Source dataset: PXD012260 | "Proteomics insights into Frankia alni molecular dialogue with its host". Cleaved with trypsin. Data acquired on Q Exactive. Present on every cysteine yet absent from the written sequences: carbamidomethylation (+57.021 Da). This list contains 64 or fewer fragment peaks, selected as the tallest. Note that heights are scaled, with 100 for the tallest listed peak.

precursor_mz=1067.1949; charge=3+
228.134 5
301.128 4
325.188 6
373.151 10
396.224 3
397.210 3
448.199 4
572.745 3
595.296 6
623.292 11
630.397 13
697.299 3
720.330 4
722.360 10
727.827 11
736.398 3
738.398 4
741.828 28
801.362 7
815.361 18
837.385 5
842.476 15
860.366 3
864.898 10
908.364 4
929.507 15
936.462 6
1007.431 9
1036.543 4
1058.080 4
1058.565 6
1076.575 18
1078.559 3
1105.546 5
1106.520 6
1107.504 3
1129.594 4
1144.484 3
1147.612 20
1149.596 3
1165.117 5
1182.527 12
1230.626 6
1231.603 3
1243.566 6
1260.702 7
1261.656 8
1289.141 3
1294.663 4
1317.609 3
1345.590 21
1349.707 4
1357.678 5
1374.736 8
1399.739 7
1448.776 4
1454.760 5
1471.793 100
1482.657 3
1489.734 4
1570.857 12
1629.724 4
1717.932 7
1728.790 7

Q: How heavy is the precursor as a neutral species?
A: By the relation M = (m/z − 1.00728) × 3, M is 3198.563 Da.

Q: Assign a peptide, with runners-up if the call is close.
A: ADWLHVDVMDYHFVPNLAFSPDAVTALR (prob. 99%)

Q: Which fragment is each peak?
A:
630.397,y6
842.476,y8
929.507,y9
1076.575,y10
1147.612,y11
1260.702,y12
1374.736,y13
1471.793,y14
736.398,y14^2
1570.857,y15
1717.932,y16
1289.141,y23^2
1357.678,y24^2
373.151,b3
623.292,b5
722.360,b6
837.385,b7
936.462,b8
1182.527,b10
1345.590,b11
1482.657,b12
741.828,b12^2
1629.724,b13
815.361,b13^2
1728.790,b14
864.898,b14^2
1058.565,y10-H2O
1129.594,y11-H2O
1454.760,y14-NH3
595.296,a5
228.134,internal-NL
301.128,internal-YH
325.188,internal-PNL
396.224,internal-PNLA
448.199,internal-YHF

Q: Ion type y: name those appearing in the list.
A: y6, y8, y9, y10, y11, y12, y13, y14, y15, y16, y23 and y24.

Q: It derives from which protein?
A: Ribulose-phosphate 3-epimerase (rpe, Q0RF91), residues 29 to 56.